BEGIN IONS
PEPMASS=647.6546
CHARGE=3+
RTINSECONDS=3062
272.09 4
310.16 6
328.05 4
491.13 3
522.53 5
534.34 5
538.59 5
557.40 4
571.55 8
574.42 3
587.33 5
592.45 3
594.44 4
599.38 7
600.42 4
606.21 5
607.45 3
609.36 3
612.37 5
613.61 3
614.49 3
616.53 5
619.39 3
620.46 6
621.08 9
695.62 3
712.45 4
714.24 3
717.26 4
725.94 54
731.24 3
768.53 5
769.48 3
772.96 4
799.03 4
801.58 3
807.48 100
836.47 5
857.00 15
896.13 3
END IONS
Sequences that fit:
1. (+27.99)-ISVYYNEASSHKYVPR [80%]
2. IS(+27.99)VYYNEASSHKYVPR [5%]
Source protein: Tubulin beta-3 chain (Tubb3, Q9ERD7); Position in protein: 47-62
Fragment matches (first sequence): {"y2": 272.09, "b3-H2O": 310.16, "b3": 328.05, "b4": 491.13, "y4": 534.34, "y10++": 587.33, "y12++": 725.94, "y13++": 807.48, "y14++": 857.00}

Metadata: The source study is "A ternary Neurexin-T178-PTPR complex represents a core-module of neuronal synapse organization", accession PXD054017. Species listed for the study: Mus musculus and Rattus norvegicus. Recorded for this sample: material: brain membrane fraction; treatment: affinity purification with anti-RTN4R; method: Orbitrap Elite, CID top10. Protein digestion was performed with trypsin. Fragment tolerance: 0.5 m/z.